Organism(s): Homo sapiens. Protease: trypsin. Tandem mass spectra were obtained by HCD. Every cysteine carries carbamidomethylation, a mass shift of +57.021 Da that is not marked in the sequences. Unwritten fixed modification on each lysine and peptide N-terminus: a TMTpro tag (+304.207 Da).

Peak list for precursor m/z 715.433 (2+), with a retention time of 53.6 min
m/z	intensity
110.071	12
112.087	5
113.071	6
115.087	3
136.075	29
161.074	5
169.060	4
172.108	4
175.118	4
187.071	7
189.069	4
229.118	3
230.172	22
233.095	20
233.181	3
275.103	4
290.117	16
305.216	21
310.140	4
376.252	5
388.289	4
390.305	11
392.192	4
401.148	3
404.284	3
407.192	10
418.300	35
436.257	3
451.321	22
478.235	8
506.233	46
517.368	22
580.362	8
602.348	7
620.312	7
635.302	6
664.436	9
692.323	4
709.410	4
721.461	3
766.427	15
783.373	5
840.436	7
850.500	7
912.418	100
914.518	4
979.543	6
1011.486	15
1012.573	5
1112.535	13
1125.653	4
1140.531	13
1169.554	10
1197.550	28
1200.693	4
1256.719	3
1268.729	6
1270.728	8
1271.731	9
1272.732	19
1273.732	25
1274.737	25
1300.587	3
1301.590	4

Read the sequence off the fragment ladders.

Precursor m/z 715.433 at 2+ works out to 1428.851 Da neutral mass.

Stepping through the y ions from the C-terminus, beginning from water plus a proton (19.018):
y1 451.321: +432.303 = K(+304.21)
y2 580.362: +129.041 = E
y3 709.410: +129.048 = E
y4 766.427: +57.017 = G
y6 1012.573: +246.146 = tentatively F + V, order unknown
Final y -> MH+: 417.29 = L/I with the terminal +304.21

The b series is read from the N-terminus and starts from a proton (1.007):
b1 418.300: +417.293 = L/I with the terminal +304.21
b2 517.368: +99.068 = V
b3 664.436: +147.068 = F
b4 721.461: +57.025 = G
b5 850.500: +129.039 = E
b6 979.543: +129.043 = E
What remains between the final b ion and the whole peptide (MH+, less water)? 432.31 = K(+304.21)

The matching sequence is LVFGEEK, which has a calculated mass of 1428.847 Da. Note that the steps do not separate L from I.

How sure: 0.99
Fragment matches: y1 at 451.321; y2 at 580.362; y3 at 709.410; y4 at 766.427; y6 at 1012.573; b1 at 418.300; b2 at 517.368; b3 at 664.436; b4 at 721.461; b5 at 850.500; b6 at 979.543; a1 at 390.305; tag ion at 305.216